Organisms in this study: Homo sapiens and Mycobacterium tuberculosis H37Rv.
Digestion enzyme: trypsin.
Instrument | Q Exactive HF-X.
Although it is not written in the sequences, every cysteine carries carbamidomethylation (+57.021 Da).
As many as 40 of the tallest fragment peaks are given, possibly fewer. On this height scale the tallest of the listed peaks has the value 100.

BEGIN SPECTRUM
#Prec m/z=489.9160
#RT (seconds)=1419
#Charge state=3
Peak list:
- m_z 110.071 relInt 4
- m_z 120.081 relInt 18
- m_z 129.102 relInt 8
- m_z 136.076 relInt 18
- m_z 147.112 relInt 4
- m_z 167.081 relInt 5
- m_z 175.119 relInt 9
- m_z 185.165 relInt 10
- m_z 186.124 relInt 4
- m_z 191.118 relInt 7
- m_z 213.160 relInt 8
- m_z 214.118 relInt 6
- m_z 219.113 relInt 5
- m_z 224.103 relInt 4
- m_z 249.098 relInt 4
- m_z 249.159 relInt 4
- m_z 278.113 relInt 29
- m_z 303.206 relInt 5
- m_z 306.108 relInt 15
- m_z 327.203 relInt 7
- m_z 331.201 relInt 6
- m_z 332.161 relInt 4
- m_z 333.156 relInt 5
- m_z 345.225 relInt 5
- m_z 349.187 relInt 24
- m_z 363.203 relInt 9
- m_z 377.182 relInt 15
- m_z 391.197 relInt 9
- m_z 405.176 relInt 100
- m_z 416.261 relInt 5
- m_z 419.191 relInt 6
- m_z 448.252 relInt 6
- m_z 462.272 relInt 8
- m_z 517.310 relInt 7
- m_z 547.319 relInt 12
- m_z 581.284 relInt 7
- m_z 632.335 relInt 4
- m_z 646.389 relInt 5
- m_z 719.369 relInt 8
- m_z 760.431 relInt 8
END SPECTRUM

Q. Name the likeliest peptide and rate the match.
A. QHPFAPASDTAGLR, high, 99%

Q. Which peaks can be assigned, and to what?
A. immonium H 110.07 | immonium F 120.08 | y1 175.12 | b2-17 249.10 | y3 345.23 | y4 416.26 | y5 517.31 | b5 581.28 | y6 632.34 | y7 719.37

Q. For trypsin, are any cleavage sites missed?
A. Zero missed sites.

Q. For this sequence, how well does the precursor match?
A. Expected m/z 489.9162; deviation -0.3 ppm.

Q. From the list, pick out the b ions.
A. b5.

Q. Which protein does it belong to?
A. Probable glycine dehydrogenase (decarboxylating) (gcvP, P9WN53, Mycobacterium tuberculosis), residues 517 to 530.